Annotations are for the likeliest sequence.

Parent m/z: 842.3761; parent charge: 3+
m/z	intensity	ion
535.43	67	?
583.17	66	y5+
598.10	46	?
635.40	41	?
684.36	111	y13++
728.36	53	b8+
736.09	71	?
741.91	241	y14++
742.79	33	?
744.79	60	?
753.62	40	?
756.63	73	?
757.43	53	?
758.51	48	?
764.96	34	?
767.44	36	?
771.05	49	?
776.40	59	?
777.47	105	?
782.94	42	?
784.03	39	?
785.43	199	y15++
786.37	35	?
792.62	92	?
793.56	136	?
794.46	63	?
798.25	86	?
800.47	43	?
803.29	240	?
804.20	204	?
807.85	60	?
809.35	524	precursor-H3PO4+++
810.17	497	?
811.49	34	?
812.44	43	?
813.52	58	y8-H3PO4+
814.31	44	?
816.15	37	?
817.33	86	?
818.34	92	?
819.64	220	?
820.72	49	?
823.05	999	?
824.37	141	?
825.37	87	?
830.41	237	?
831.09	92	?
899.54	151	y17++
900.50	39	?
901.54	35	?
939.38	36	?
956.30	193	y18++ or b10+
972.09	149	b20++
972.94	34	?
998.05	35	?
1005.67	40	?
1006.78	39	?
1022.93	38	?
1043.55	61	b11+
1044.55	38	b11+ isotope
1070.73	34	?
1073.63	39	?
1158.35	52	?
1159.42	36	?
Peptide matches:
1. GSAGNEVIDLSDPASNSTNLS[Phospho]PDGK 0.90
PTMs: phosphorylation on S21
Elemental formula: C99H162N29O46P
Error: +3.9 ppm
Bond coverage: 5 of 24
Order not fixed by the main ion series: G1-I8, D9-L10, P13-L20, S21-K25

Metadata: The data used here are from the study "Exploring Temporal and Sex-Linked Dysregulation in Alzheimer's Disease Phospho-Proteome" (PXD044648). The sample was obtained from Mus musculus. Hippocampus lysed in 2% SDS with protease/phosphatase inhibitors, FASP digestion with LysC/trypsin, C18 desalting, TiO2 phosphopeptide enrichment; 300 ng injected, randomized; NanoAcquity UPLC with Orbitrap Elite LC-MS/MS. Sample conditions: material: hippocampus; time: 9 months of age; extract: TiO2-enriched phosphopeptides. Proteolysis was carried out with trypsin. Fragmentation was carried out by CID, with LTQ Orbitrap Elite as the instrument. Fragment m/z values are accurate only to about 0.5.